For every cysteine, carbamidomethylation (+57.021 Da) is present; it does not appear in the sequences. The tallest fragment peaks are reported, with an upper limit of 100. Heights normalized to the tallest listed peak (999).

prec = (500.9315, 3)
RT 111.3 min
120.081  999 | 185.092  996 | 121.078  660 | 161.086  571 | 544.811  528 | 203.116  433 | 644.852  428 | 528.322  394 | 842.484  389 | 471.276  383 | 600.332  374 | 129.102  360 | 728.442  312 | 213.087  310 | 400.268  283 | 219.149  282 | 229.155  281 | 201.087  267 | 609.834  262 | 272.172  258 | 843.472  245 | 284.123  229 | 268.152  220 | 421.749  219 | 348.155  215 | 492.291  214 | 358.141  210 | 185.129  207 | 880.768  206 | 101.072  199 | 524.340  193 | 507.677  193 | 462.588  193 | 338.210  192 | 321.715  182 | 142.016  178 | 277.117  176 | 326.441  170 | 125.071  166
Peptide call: DPAEFVNSIQKPR
Confidence in the match: 99%
Modified residues: none
Formula: C66H105N19O21
Theoretical neutral mass: 1499.7732 Da
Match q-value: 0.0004
Taxon: Physcomitrium patens
Measured neutral mass: 1499.773 Da
Peak assignments: {"101.072": "immonium Q", "120.081": "immonium F", "185.092": "a2", "201.087": "internal AE", "213.087": "b2", "272.172": "y2", "277.117": "internal EF", "284.123": "b3", "348.155": "internal AEF", "400.268": "y3", "421.749": "y7^2", "462.588": "y12^3", "471.276": "y8^2", "528.322": "y4", "544.811": "y9^2", "600.332": "y10-18^2", "644.852": "y11^2", "728.442": "y6", "842.484": "y7"}

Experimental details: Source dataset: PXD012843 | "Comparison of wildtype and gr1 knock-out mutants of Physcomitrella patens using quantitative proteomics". This sample is of Physcomitrium patens origin. Recorded for this sample: material: protonema; treatment: low light; mixed genotypes: wild type background (plastid roGFP2 sensor line) and gr1 knockout. Enzyme used for proteolysis: trypsin. Fragment spectra were generated by HCD and measured on Q Exactive.